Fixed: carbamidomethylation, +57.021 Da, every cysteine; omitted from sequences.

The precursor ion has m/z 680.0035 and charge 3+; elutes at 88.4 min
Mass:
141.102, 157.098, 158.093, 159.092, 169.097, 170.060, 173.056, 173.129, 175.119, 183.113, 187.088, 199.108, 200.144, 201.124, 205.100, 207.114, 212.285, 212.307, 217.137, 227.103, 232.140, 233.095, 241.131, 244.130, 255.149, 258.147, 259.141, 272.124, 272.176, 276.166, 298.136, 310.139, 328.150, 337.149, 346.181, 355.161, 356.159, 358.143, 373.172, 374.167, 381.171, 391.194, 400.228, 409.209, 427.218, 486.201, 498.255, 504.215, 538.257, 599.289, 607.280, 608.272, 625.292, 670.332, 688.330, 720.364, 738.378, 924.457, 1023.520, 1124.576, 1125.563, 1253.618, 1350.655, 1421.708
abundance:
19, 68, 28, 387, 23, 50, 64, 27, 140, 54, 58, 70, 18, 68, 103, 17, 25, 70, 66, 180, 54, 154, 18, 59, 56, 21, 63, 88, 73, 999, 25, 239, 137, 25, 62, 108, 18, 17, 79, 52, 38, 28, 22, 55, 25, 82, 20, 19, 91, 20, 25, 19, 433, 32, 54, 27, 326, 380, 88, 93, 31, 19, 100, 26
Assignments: y1 +R (175.119) | y2 +T (276.166) | y3 +D (391.194) | y4 +F (538.257) | y5 +S (625.292) | y6 +L (738.378) | y7 +W (924.457) | y8 +V (1023.520) | y9 +T (1124.576) | y10 +E (1253.618) | y12 +AP (1421.708) | b2 +DG (173.056) | b3 +V (272.124) | b4 +T (373.172) | b5 +M (504.215) | b7 +IA (688.330) | y1-NH3 (158.093) | y2-NH3 (259.141) | y3-NH3 (374.167) | y5-H2O (607.280) | y5-NH3 (608.272) | y6-H2O (720.364) | b4-H2O (355.161) | b5-H2O (486.201) | b6-H2O (599.289) | a3 (244.130) | internal AP-CO (141.102) | internal GV (157.098) | internal AP (169.097) | internal VT-CO (173.129) | internal VT-H2O (183.113) | internal PE-CO (199.108) | internal VT (201.124) | internal TM-CO (205.100) | internal PE (227.103) | internal TM (233.095) | internal GVT (258.147) | internal PET-H2O (310.139) | internal PET (328.150) | internal TMI (346.181) | internal PETV (427.218) | immonium W (159.092)
Sequence: DGVTMIAPETVWLSFDTR
Confidence in the match: 0.99
Modifications: none
Elemental formula: C91H140N22O29S
Precursor error: +0.5 ppm
Explained intensity: 85%
Bonds covered: 16 of 17
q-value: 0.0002
Source protein: Bifunctional protein GlmU (glmU, N0BC41)
Residues: 280-297
Order not shown by the fragments: D1-G2

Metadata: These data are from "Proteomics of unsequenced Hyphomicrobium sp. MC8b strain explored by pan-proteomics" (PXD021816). The sample originates from Hyphomicrobium sp. MC8b. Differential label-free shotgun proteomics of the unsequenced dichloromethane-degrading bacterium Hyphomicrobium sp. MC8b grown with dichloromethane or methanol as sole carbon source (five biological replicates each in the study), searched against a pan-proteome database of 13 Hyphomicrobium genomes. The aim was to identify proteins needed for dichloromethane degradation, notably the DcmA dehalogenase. Conditions of this sample: strain: MC8b; material: cells; medium: mineral minimal medium; time: exponential phase; genome: PRJEB40967. Enzyme used for proteolysis: trypsin. Acquired on Q Exactive HF.